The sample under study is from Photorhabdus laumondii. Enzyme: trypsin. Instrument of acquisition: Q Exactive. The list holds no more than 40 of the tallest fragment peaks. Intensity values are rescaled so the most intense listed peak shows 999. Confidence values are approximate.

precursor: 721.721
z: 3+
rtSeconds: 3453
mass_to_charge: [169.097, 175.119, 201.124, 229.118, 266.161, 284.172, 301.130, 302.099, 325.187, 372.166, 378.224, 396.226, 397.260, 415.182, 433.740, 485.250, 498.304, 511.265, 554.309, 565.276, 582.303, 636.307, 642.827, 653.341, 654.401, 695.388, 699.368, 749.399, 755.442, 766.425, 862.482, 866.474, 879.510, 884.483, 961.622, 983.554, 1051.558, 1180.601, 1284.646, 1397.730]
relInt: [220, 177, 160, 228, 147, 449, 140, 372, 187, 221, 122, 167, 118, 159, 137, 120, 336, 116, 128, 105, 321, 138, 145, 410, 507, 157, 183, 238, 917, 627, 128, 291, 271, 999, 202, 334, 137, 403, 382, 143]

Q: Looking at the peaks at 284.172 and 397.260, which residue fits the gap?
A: Gap of 113.088 observed, consistent with residue mass 113.084 for leucine or isoleucine (L/I).

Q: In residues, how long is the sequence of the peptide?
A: 20 residues long.

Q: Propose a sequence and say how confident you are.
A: APINWAILN[+0.9840]GEVETGVTLHK - probable, 95%

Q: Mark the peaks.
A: {"y2": 284.172, "y3": 397.260, "y4": 498.304, "y7": 755.442, "y7(2+)": 378.224, "y8": 884.483, "y9": 983.554, "y12": 1284.646, "y12(2+)": 642.827, "y13": 1397.730, "y13(2+)": 699.368, "b2": 169.097, "b4": 396.226, "b5": 582.303, "b6": 653.341, "b7": 766.425, "b8": 879.510, "b10": 1051.558, "b11": 1180.601, "y2-H2O": 266.161, "y8-H2O": 866.474, "y8-H2O(2+)": 433.740, "b5-NH3": 565.276, "b7-NH3": 749.399, "b8-NH3": 862.482, "a5": 554.309, "internal-VT": 201.124, "internal-LN[+0.9840]": 229.118, "internal-NW": 301.130, "internal-N[+0.9840]GE": 302.099, "internal-PIN": 325.187, "internal-NWA": 372.166, "internal-LN[+0.9840]GE": 415.182, "internal-INWA": 485.250, "internal-PINW": 511.265, "internal-PINWAI": 695.388}

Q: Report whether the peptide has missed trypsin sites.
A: None were missed.

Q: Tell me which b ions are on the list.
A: b2, b4, b5, b6, b7, b8, b10 and b11.

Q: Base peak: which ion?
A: The ion y8 accounts for m/z 884.483: the last 8 residues (ETGVTLHK), charge 1+.

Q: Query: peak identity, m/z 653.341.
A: m/z 653.341 is assigned as b6, that is, the first 6 residues (APINWA), charge 1+.